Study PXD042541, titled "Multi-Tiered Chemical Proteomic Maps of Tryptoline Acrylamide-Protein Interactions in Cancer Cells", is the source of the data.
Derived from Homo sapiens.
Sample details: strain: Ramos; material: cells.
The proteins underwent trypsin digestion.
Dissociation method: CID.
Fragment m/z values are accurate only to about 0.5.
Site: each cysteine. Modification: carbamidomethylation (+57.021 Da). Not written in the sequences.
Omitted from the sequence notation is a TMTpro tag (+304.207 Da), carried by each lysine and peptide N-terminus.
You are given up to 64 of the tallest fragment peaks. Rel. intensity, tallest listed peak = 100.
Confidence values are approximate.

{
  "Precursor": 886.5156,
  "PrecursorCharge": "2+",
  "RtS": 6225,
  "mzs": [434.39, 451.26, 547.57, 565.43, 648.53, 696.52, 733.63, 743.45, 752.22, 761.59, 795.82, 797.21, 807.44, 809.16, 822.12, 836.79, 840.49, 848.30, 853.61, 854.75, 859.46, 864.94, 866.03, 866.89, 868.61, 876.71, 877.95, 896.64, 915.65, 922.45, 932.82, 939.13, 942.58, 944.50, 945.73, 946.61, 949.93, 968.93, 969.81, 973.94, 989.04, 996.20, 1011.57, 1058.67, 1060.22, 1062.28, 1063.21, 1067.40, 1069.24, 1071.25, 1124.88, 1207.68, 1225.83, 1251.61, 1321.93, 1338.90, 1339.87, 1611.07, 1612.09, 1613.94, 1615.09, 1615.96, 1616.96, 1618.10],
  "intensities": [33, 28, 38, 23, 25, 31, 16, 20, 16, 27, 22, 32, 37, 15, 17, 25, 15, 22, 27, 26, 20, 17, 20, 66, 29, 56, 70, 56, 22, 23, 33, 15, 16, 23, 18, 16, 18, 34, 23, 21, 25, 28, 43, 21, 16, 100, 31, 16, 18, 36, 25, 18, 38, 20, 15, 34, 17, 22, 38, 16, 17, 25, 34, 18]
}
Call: ELTIDSIMNK
Probability: 99%
Not ruled out: nothing close
Molecular formula: C65[13C]14H136N14[15N]4O24S | Theoretical neutral mass: 1771.0047 Da | Precursor mass error: +6.8 ppm | Share of listed intensity explained: 33% | Cleavages seen: 7 of 9 | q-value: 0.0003 | Protein match: Dual specificity protein kinase TTK (TTK, P33981) | Position in protein: 10-19 | Order not fixed by the main ion series: S6-I7, N9-K10
Fragment assignments: 565.43: y2; 696.52: y3; 896.64: y5; 1011.57: y6; 1124.88: y7; 1225.83: y8; 1338.90: y9; 434.39: b1; 648.53: b3; 761.59: b4; 876.71: b5; 1207.68: b8; 1058.67: b7-H2O; 733.63: a4; 547.57: b2 or y2-H2O; 1321.93: b9 or y9-NH3; 877.95: prec-H2O²⁺; 1339.87: y9 isotope